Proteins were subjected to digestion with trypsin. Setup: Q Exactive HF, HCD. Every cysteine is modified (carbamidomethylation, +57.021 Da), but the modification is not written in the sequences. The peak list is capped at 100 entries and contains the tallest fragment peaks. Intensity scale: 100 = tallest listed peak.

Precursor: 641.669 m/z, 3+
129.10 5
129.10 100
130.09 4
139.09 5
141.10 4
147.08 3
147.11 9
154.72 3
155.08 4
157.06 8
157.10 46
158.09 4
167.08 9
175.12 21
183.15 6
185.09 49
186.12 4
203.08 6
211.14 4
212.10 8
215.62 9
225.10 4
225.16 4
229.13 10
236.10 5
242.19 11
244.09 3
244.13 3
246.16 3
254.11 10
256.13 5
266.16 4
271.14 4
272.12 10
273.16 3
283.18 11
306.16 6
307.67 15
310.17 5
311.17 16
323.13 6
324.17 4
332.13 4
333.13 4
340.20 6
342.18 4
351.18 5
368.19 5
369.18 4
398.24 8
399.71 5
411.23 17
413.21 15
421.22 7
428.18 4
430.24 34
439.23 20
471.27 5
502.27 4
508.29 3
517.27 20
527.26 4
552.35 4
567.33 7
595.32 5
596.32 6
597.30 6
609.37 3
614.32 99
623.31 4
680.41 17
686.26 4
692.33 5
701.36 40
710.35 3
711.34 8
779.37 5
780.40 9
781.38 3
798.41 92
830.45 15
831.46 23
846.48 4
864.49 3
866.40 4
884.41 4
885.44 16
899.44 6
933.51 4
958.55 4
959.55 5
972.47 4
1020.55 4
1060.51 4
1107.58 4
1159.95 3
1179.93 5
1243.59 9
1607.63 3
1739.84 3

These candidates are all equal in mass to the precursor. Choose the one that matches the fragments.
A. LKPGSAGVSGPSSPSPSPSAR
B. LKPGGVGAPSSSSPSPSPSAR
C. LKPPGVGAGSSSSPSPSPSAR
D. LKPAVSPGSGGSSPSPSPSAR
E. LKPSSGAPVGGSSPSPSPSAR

The peptide is LKPGGVGAPSSSSPSPSPSAR (B).

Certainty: 98%
Marked peaks: int GV-CO (129.10) | int PG (155.08) | int GV (157.10) | y1-NH3 (158.09) | int PS-H2O (167.08) | y1 (175.12) | int PS (185.09) | int PGG (212.10) | y4 2+ (215.62) | b2-NH3 (225.16) | y2-NH3 (229.13) | b2 (242.19) | y2 (246.16) | int PSS-H2O (254.11) | int APS (256.13) | int GGVG (271.14) | int PSS (272.12) | int KPG (283.18) | y6 2+ (307.67) | int PGGV (311.17) | int KPGG (340.20) | y7-H2O 2+ (342.18) | y7 2+ (351.18) | int PGGVG (368.19) | int SPSP (369.18) | y8 2+ (399.71) | y4-NH3 (413.21) | y4 (430.24) | int PGGVGA (439.23) | y5 (517.27) | b6 (552.35) | y6-H2O (596.32) | y6-NH3 (597.30) | b7 (609.37) | y6 (614.32) | b8 (680.41) | y7 (701.36) | y8-H2O (780.40) | y8-NH3 (781.38) | y8 (798.41) | b10-H2O (846.48) | b10 (864.49) | y9 (885.44) | b11-H2O (933.51) | y10 (972.47) | b12-H2O (1020.55) | b13-H2O (1107.58) | y13 (1243.59)